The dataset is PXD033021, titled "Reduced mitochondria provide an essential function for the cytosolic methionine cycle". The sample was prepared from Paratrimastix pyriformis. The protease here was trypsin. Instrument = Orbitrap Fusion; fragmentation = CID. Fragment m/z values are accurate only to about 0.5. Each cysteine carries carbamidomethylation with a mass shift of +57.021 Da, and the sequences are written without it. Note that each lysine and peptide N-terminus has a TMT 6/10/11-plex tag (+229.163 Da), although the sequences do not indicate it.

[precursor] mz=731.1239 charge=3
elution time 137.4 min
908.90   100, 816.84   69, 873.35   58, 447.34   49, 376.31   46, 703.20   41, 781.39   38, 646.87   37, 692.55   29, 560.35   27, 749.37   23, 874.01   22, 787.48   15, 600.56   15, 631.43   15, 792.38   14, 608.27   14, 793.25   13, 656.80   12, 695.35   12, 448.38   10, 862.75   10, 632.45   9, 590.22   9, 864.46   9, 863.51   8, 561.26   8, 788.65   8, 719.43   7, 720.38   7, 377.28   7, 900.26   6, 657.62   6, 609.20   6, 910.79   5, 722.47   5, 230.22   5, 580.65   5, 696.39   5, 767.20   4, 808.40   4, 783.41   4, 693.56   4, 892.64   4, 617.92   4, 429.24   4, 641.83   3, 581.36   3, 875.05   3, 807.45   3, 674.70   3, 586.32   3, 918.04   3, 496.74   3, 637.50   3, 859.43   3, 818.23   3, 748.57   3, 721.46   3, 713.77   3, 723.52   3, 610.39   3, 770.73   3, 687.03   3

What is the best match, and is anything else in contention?
HILELGAGTGLLGVALAK [0.99]

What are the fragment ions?
908.90 is b17++ | 816.84 is b15++ | 873.35 is b16++ | 447.34 is y2 | 376.31 is y1 | 703.20 is b12++ | 781.39 is b14++ | 646.87 is b11++ | 560.35 is y3 | 787.48 is y6 | 631.43 is y4 | 448.38 is y2 M+1 | 590.22 is b10++ | 788.65 is y6 M+1 | 377.28 is y1 M+1 | 722.47 is b4 | 892.64 is b6 | 723.52 is b4 M+1

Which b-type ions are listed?
b4, b6, b10, b11, b12, b14, b15, b16 and b17.